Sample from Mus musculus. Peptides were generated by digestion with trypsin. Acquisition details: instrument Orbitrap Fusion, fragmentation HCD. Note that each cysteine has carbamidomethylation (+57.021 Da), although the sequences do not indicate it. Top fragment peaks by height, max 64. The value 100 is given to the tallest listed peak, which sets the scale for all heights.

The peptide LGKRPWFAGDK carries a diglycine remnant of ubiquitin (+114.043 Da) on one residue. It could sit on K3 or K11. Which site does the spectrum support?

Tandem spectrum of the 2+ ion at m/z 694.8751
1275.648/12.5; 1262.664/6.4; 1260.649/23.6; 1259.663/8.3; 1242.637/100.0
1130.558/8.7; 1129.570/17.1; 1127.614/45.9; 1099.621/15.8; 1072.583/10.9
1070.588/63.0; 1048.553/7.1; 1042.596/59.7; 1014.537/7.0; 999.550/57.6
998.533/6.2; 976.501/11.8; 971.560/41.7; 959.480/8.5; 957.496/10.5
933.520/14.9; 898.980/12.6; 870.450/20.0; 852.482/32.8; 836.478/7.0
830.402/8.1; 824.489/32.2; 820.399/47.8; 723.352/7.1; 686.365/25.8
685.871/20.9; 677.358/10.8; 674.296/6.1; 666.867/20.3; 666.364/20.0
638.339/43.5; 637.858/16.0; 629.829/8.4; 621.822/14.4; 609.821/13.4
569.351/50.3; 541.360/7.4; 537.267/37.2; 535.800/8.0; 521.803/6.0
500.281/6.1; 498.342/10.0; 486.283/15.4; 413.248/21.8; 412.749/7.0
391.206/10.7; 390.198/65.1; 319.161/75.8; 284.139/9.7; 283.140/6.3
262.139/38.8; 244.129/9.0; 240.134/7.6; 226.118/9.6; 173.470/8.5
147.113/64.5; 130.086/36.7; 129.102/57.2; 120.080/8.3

The site is K3, and the peptide is written LGK(gg)RPWFAGDK. y3 at 319.161, y4 at 390.198 and b10 at 1242.637 can be explained by K3 but not by K11.

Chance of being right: 99%
Explained peaks: y1 147.11 | y2 262.14 | y3 319.16 | y4 390.20 | y5 537.27 | y6 723.35 | y7 820.40 | y8 976.50 | y9++ 609.82 | y10 1275.65 | b3 413.25 | b4 569.35 | b6 852.48 | b7 999.55 | b7++ 500.28 | b8 1070.59 | b8++ 535.80 | b9 1127.61 | b10 1242.64 | b10++ 621.82 | y1-H2O 129.10 | y1-NH3 130.09 | y2-H2O 244.13 | y8-NH3 959.48 | a4 541.36 | a6 824.49 | a7 971.56 | a8 1042.60 | a9 1099.62 | parent-H2O++ 685.87 | parent-NH3++ 686.37 | int PW 284.14 | int PWFAGD 674.30 | immonium F 120.08